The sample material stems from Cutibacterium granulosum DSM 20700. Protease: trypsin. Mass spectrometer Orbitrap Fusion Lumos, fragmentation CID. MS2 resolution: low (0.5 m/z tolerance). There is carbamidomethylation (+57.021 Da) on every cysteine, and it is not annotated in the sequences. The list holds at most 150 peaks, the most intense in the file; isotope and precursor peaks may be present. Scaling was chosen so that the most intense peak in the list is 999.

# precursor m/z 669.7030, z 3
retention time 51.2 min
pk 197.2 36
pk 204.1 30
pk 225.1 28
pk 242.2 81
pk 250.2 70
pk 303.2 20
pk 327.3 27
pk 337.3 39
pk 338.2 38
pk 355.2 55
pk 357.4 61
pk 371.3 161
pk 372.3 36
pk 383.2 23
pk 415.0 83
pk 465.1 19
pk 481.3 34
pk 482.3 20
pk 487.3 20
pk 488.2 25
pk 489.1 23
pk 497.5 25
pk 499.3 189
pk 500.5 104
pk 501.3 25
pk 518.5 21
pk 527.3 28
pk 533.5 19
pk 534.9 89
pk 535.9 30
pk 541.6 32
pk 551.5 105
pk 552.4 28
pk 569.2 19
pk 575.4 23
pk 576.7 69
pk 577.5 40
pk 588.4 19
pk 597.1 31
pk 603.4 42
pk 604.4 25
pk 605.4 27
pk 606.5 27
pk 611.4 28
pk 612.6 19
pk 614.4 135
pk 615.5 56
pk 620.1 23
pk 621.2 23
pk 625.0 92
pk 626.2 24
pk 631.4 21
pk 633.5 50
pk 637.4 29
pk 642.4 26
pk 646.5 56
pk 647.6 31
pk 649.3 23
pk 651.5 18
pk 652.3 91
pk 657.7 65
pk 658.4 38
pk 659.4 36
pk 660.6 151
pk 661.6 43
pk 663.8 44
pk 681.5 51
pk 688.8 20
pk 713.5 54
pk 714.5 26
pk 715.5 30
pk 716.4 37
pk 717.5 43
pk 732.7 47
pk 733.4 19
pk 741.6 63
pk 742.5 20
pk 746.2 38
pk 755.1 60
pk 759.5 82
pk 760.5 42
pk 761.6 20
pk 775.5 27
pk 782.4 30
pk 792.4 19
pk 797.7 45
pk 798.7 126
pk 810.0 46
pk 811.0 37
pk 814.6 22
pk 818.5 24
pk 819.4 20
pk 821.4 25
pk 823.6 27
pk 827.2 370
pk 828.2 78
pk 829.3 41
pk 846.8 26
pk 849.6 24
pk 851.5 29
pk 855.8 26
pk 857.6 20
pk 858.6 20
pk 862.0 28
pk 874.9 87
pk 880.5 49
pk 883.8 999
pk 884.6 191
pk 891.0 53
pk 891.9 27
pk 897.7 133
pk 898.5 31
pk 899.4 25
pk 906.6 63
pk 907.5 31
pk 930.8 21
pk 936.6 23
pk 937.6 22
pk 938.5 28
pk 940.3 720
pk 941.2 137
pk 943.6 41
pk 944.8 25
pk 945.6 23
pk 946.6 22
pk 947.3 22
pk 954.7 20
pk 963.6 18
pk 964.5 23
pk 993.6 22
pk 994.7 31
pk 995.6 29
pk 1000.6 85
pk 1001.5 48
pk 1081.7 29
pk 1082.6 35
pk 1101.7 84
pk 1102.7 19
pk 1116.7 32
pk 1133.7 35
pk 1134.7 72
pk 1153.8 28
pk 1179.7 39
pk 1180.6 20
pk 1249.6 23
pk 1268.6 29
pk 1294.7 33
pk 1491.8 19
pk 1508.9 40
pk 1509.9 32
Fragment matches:
b2-NH3 225.1
b2 242.2
a3 327.3
b3 355.2
y3 371.3
y3 M+1 372.3
y7^2+ 415.0
y4 or b5 499.3
y10^2+ 551.5
y5 614.4
y5 M+1 615.5
y11^2+ 625.0
y6 713.5
y6 M+1 714.5
b7 759.5
b7 M+1 760.5
y14^2+ 798.7
y15^2+ 827.2
y16-NH3^2+ or y16-H2O^2+ 874.9
y16^2+ 883.8
b8 906.6
b8 M+1 907.5
y17^2+ 940.3
y8 943.6
y9 1000.6
y9 M+1 1001.5
y10 1101.7
y10 M+1 1102.7
b11 1179.7
b11 M+1 1180.6
b12 1294.7
Assignment: KILGSFLFTGDDVDKPVR, very high
Modified residues: none
Chemical formula: C92H147N23O27
Monoisotopic mass: 2006.0837 Da
Mass error: +1.7 ppm
Matched intensity: 48%
Bonds covered: 12 of 17
Neutral mass: 2006.087 Da
Order taken from the database: S5-L7, D14-K15, P16-R18